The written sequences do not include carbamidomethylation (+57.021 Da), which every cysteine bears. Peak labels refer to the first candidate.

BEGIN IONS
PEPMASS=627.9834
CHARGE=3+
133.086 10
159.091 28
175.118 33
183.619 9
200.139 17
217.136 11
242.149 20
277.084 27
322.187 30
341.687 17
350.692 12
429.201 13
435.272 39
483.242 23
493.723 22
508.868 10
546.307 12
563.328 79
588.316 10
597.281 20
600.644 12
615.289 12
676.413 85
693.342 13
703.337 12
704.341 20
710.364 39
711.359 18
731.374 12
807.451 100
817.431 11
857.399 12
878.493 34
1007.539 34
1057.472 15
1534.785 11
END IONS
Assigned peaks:
m/z 175.12: y1+
m/z 322.19: y2+
m/z 435.27: y3+
m/z 563.33: y4+
m/z 676.41: y5+
m/z 807.45: y6+
m/z 878.49: y7+
m/z 1007.54: y8+
m/z 615.29: b5+
m/z 546.31: y4-NH3+
m/z 483.24: b4-H2O+
m/z 597.28: b5-H2O+
m/z 710.36: b6-H2O+
m/z 857.40: b7-H2O+
m/z 429.20: b7-H2O++
m/z 493.72: b8-H2O++
m/z 1057.47: b9-H2O+
m/z 242.15: internal-LQ
m/z 277.08: internal-M[Oxidation]E
m/z 159.09: immonium W
m/z 711.36: b6-H2O+ 13C
What it could be:
1. EGWKNIM[Oxidation]EAMLQLFR [almost certain]
Mods: oxidation on M7
Elemental formula: C84H132N22O23S2
Mass error: +0.4 ppm
Intensity explained: 79%
Backbone bonds with an ion: 9 of 14
Protein match: Golgi-specific brefeldin A-resistance guanine nucleotide exchange factor 1 (GBF1, Q92538)
Position in protein: 1026-1040
Neutral mass: 1880.928 Da
Order taken from the database: E1-N5, I6-M7

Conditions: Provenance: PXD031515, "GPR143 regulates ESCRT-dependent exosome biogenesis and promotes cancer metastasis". Material from Homo sapiens was analysed. Tandem mass spectra were obtained on Q Exactive.